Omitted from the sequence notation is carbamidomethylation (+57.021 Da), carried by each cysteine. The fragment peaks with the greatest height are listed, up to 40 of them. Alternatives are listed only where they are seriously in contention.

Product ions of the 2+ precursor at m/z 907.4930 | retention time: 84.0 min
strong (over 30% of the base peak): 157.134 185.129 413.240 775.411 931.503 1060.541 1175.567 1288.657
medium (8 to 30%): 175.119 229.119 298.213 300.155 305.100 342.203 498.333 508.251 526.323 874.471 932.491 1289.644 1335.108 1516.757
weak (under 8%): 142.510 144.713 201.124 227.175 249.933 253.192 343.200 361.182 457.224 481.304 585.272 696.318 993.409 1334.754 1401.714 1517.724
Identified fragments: y1 at 175.12, y3 at 361.18, y4 at 508.25, y7 at 775.41, y8 at 874.47, y9 at 931.50, y10 at 1060.54, y11 at 1175.57, y12 at 1288.66, y14 at 1516.76, b2 at 185.13, b3 at 298.21, b4 at 413.24, b5 at 526.32, a2 at 157.13, int. LD-CO at 201.12, int. LL at 227.18, int. LD at 229.12, int. LLD at 342.20
Best candidate: ALLDILDEGVPAVFADR, 99%
Modified residues: none
Elemental formula: C82H132N20O26
Intensity explained: 83%
Bond coverage: 12 of 16
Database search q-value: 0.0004
Protein: tRNA ligase (SMACR_07337, A0A8S8ZJL0)
Residues: 590-606
Neutral mass: 1812.971 Da

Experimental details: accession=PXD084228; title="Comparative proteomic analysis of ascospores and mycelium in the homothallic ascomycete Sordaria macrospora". organism=Sordaria macrospora. The sample: genotype: wild type; medium: SWG medium. Protease: trypsin. The spectra come from Q Exactive HF, and fragmentation was by HCD.